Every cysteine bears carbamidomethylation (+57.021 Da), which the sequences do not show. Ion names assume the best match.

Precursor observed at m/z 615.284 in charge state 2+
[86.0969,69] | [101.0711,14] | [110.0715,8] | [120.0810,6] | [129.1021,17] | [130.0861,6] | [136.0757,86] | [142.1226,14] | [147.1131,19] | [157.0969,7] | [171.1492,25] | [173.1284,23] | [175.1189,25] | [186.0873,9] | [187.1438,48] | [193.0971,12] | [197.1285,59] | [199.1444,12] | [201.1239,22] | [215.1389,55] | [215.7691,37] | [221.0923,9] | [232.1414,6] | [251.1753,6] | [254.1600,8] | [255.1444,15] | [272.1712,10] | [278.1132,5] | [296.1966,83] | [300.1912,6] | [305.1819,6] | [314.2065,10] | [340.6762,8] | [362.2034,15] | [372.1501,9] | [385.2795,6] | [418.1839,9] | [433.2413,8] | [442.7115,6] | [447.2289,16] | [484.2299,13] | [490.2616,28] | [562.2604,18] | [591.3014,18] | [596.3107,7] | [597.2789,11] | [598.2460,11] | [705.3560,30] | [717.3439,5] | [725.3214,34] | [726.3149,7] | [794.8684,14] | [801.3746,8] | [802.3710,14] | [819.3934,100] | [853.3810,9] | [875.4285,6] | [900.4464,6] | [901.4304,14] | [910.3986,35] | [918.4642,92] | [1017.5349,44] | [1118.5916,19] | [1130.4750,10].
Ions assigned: imm(Y) 136.0757, y8 910.3986, y6 725.3214, y1 175.1189, y5 562.2604, a2 129.1021, y4 447.2289, imm(Q) 101.0711, y10 1130.4750, y7-H2O++ 418.1839, y7 853.3810, b2 157.0969, y2 232.1414
Likeliest peptide: VGYGQYDSQGR [0.99]
Mods: none | Formula: C52H76N16O19 | Intensity explained: 21% | Bond coverage: 9 of 10 | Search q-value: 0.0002 | Measured neutral mass: 1228.553 Da

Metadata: Enzyme: trypsin. Instrument = Q Exactive HF-X; fragmentation = HCD.